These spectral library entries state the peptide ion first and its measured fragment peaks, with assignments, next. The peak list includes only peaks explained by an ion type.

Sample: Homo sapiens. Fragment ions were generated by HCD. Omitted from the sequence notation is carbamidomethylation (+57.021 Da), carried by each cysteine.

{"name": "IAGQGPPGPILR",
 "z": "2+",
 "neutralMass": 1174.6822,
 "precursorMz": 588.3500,
 "peaks": [[127.087, 3, "internal-GP-CO"], [129.066, 14, "internal-AG"], [155.082, 5, "internal-GP"], [157.134, 16, "a2"], [158.092, 4, "y1-NH3"], [175.119, 24, "y1"], [185.129, 29, "b2"], [186.088, 16, "internal-GQ"], [242.150, 4, "b3"], [243.109, 4, "internal-GQG"], [257.125, 5, "internal-AGQ"], [288.204, 6, "y2"], [314.146, 6, "internal-AGQG"], [370.208, 4, "b4"], [375.239, 36, "y7++"], [399.235, 6, "a5"], [427.231, 4, "b5"], [498.341, 4, "y4"], [555.363, 14, "y5"], [579.341, 3, "p-H2O++"], [652.415, 41, "y6"], [749.469, 67, "y7"], [806.489, 100, "y8"], [934.554, 4, "y9"], [991.574, 26, "y10"]]}
Chance of being right: 99%

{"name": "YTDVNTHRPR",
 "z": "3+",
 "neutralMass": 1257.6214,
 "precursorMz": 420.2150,
 "peaks": [[110.072, 2, "Imm-H"], [112.087, 2, "Imm-R-NH3"], [136.076, 100, "Imm-Y"], [157.109, 2, "y1-H2O"], [175.119, 5, "y1"], [187.108, 6, "internal-DV-CO"], [189.087, 1, "internal-TD-CO"], [214.119, 1, "internal-VN"], [215.103, 2, "internal-DV"], [217.082, 4, "internal-TD"], [237.124, 20, "a2"], [247.108, 1, "b2-H2O"], [254.161, 1, "y2-H2O"], [255.145, 2, "y2-NH3"], [265.119, 5, "b2"], [272.172, 11, "y2"], [283.170, 1, "y4++"], [333.694, 1, "y5++"], [382.202, 2, "y6-NH3++"], [390.715, 3, "y6++"], [411.247, 3, "y3-NH3"], [428.274, 2, "y3"], [431.738, 2, "y7-NH3++"], [440.250, 16, "y7++"], [489.251, 3, "y8-NH3++"], [497.763, 21, "y8++"], [539.281, 2, "y9-H2O++"], [539.777, 3, "y9-NH3++"], [548.289, 25, "y9++"], [565.333, 3, "y4"], [649.354, 3, "y5-NH3"], [666.381, 2, "y5"], [763.398, 5, "y6-NH3"], [780.424, 2, "y6"]]}
Chance of being right: 99%

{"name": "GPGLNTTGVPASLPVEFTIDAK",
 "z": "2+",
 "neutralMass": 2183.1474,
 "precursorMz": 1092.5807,
 "peaks": [[127.087, 11, "a2"], [155.082, 11, "b2"], [197.128, 10, "internal-VP"], [212.103, 24, "b3"], [216.098, 9, "internal-NT"], [218.150, 18, "y2"], [256.129, 9, "internal-PAS"], [297.192, 36, "a4"], [325.188, 8, "b4"], [326.171, 15, "internal-PVE"], [333.176, 12, "y3"], [369.212, 9, "internal-PASL"], [374.167, 6, "internal-NTTG"], [382.209, 18, "internal-PGLN"], [411.234, 6, "a5"], [422.203, 13, "b5-NH3"], [439.231, 10, "b5"], [446.261, 8, "y4"], [473.238, 18, "internal-PVEF"], [522.266, 7, "b6-H2O"], [523.251, 11, "b6-NH3"], [540.277, 9, "b6"], [547.309, 10, "y5"], [574.285, 11, "internal-PVEFT"], [641.326, 6, "b7"], [676.363, 6, "y6-H2O"], [687.370, 7, "internal-PVEFTI"], [694.377, 33, "y6"], [698.345, 6, "b8"], [769.420, 12, "a9"], [779.405, 19, "b9-H2O"], [780.392, 14, "b9-NH3"], [797.413, 14, "b9"], [823.419, 14, "y7"], [1001.525, 7, "y9-H2O"], [1019.540, 59, "y9"], [1132.620, 11, "y10"], [1219.661, 11, "y11"], [1369.739, 10, "y13-H2O"], [1370.719, 6, "y13-NH3"], [1387.746, 100, "y13"], [1543.845, 12, "y15"]]}
Chance of being right: 99%

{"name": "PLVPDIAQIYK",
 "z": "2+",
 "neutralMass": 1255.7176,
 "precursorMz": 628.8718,
 "peaks": [[183.149, 38, "a2"], [211.144, 89, "b2"], [213.087, 4, "internal-PD"], [310.177, 4, "y2"], [310.212, 17, "b3"], [326.172, 4, "internal-PDI"], [397.207, 4, "internal-PDIA"], [474.263, 13, "y8++"], [523.799, 5, "y9++"], [525.267, 15, "internal-PDIAQ"], [622.354, 6, "y5"], [638.351, 13, "internal-PDIAQI"], [735.443, 11, "y6"], [850.466, 8, "y7"], [947.519, 100, "y8"], [1029.556, 25, "y9-NH3"], [1046.589, 18, "y9"], [1159.668, 6, "y10"]]}
Chance of being right: 99%